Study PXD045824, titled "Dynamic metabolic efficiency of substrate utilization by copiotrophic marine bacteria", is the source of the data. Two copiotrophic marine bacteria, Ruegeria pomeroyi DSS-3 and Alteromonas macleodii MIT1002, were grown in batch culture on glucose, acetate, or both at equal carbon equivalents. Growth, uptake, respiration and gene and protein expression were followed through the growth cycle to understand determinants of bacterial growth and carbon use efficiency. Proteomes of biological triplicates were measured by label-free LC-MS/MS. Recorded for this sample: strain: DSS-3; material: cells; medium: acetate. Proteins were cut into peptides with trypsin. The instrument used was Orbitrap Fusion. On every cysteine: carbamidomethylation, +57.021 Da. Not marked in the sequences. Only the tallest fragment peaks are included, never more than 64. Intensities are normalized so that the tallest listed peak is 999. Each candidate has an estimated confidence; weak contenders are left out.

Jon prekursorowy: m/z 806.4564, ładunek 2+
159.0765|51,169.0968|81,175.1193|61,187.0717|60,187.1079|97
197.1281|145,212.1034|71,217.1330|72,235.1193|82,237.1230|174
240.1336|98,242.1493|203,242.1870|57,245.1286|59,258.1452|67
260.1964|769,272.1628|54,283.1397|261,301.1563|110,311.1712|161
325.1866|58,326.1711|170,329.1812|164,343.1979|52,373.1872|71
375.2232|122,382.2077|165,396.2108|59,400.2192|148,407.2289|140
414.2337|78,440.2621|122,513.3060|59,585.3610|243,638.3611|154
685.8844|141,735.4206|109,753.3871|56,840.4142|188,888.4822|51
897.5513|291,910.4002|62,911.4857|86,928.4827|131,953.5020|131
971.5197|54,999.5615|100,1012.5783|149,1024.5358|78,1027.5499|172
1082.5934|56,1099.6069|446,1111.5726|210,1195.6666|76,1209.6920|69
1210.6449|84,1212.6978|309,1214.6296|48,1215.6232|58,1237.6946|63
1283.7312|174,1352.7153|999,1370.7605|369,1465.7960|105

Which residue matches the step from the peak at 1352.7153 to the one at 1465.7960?
The gap comes to 113.0807. The residue that fits is leucine or isoleucine (L/I), residue mass 113.0841.

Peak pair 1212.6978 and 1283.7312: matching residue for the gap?
Spacing 71.0334 -> alanine (A), residue mass 71.0371.

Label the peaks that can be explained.
int(SA) 159.0765 | int(VS-H2O) 169.0968 | int(VS) 187.1079 | int(VP) 197.1281 | int(AVS-H2O) 240.1336 | b3+ 242.1493 | y2-H2O+ 242.1870 | int(AVS) 258.1452 | y2+ 260.1964 | b4-H2O+ 311.1712 | int(PLD) 326.1711 | b4+ 329.1812 | y3+ 375.2232 | b5-H2O+ 382.2077 | b5+ 400.2192 | b6+ 513.3060 | y5+ 585.3610 | y13++ 685.8844 | y14++ 735.4206 | y8+ 897.5513 | b10+ 928.4827 | a11+ 999.5615 | y9+ 1012.5783 | b11+ 1027.5499 | y10+ 1099.6069 | y11-NH3+ 1195.6666 | a13+ 1209.6920 | y11+ 1212.6978 | b13+ 1237.6946 | y12+ 1283.7312 | b14+ 1352.7153 | y13+ 1370.7605 | b15+ 1465.7960

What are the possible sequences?
  AAVSALSDGRVPLDIK (99%)

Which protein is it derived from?
Arginine--tRNA ligase (argS, Q5LQI6, Ruegeria pomeroyi), residues 366 to 381.

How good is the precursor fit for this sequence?
Theory gives m/z 806.4569; the error is then -0.6 ppm.

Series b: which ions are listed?
b3, b4, b5, b6, b10, b11, b13, b14 and b15.